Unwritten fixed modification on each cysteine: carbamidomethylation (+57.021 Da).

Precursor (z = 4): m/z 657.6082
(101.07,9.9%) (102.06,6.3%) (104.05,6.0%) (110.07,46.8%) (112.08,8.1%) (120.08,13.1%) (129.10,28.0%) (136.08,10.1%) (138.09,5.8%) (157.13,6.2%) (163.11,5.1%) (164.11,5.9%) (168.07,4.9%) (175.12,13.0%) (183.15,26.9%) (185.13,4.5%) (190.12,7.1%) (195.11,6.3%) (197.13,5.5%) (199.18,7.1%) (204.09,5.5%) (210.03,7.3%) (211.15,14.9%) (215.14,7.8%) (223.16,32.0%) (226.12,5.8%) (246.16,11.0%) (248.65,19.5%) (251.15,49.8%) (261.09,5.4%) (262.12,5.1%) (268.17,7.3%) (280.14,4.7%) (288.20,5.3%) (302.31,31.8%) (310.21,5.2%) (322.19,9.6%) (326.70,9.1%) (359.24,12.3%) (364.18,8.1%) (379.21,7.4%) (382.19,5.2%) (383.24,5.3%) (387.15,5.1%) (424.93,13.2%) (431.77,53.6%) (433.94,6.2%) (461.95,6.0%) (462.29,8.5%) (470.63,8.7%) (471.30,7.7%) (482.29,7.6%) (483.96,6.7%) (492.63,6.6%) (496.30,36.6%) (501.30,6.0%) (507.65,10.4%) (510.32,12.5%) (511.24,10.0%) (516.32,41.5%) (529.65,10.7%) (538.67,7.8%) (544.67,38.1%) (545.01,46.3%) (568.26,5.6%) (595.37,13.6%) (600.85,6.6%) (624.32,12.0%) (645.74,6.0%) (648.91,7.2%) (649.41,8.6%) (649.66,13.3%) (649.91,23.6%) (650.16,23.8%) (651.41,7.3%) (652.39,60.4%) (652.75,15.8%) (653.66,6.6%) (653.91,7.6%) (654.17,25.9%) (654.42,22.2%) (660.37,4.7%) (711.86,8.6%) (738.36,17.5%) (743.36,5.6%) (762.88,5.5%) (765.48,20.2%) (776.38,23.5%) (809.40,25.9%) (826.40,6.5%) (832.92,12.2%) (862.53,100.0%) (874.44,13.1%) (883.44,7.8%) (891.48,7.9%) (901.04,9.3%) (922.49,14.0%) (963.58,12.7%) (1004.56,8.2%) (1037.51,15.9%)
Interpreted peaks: {"101.07": "Q immonium", "102.06": "E immonium", "104.05": "M immonium", "110.07": "H immonium", "157.13": "internal AL-CO", "175.12": "y1", "183.15": "internal PL-CO", "185.13": "internal AL", "197.13": "internal LT-H2O", "211.15": "internal PL", "215.14": "internal LT", "223.16": "a2", "246.16": "y2", "248.65": "y4^2", "251.15": "b2", "261.09": "internal ME", "268.17": "internal PLG", "322.19": "internal HLA", "326.70": "y6^2", "359.24": "y3", "364.18": "b3-H2O", "382.19": "b3", "383.24": "y7^2", "387.15": "internal QEE", "431.77": "y8^2", "482.29": "y9^2", "496.30": "y4", "511.24": "b4", "595.37": "y5", "624.32": "b5", "652.39": "y6", "711.86": "b12^2", "738.36": "b6", "765.48": "y7", "776.38": "b13^2", "809.40": "b7", "832.92": "b14^2", "862.53": "y8", "874.44": "b15-H2O^2", "883.44": "b15^2", "922.49": "b8", "963.58": "y9", "1037.51": "b9"}
Suggested sequence: HLMELNALDKQEELTPLGVHLAR
P(correct): 99%
Modified residues: none
Calculated monoisotopic mass: 2626.3901 Da
Mass error: +5.2 ppm
Share of listed intensity explained: 55%
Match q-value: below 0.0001

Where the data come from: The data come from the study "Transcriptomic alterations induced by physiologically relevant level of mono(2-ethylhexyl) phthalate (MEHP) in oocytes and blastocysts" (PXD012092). Sample source (organism): Bos taurus. Conditions of this sample: material: in vitro matured oocytes (pool of 200). Proteins were cut into peptides with trypsin. The data come from Q Exactive.